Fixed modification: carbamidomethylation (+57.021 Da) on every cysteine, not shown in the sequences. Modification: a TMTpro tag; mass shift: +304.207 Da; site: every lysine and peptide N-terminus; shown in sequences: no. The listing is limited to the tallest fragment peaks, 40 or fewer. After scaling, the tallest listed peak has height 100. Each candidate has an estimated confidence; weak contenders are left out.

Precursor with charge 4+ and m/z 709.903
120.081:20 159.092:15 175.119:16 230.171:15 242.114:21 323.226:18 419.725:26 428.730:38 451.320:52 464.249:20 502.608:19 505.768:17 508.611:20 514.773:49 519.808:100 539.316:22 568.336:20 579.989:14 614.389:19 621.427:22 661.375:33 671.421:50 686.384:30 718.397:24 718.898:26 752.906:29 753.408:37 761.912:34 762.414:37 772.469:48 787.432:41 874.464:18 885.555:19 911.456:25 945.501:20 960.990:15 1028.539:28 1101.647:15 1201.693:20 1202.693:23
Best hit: GKEDPWNSITSGALTGAILAAR (prob. 0.99)
PTMs: only the fixed ones | Molecular formula: C113[13C]14H208N30[15N]4O38 | Calculated mass: 2835.5740 Da | Explained intensity: 48% | Backbone bonds with an ion: 10 of 21 | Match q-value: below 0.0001 | From protein: Mitochondrial import inner membrane translocase subunit Tim17-A (Timm17a, Q9Z0V8) | Residues: 85-106 | Taxon: Mus musculus | Precursor neutral mass: 2835.583 Da
Ion assignments: {"immonium W": 159.092, "y1": 175.119, "b4^2+": 519.808, "b5^2+": 568.336, "b6^2+": 661.375, "y7": 671.421, "b7^2+": 718.397, "b7^2+ 13C": 718.898, "b8-H2O^2+": 752.906, "b8-H2O^2+ 13C": 753.408, "b8^2+": 761.912, "b8^2+ 13C": 762.414, "y8": 772.469, "y9": 885.555, "y13": 1201.693, "y13 13C": 1202.693}

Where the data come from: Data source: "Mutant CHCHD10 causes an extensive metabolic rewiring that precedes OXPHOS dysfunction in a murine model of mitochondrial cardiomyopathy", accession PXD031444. Species of origin: Mus musculus. Conditions of this sample: material: heart. Digestion protease: trypsin. Acquired on Orbitrap Fusion Lumos with HCD.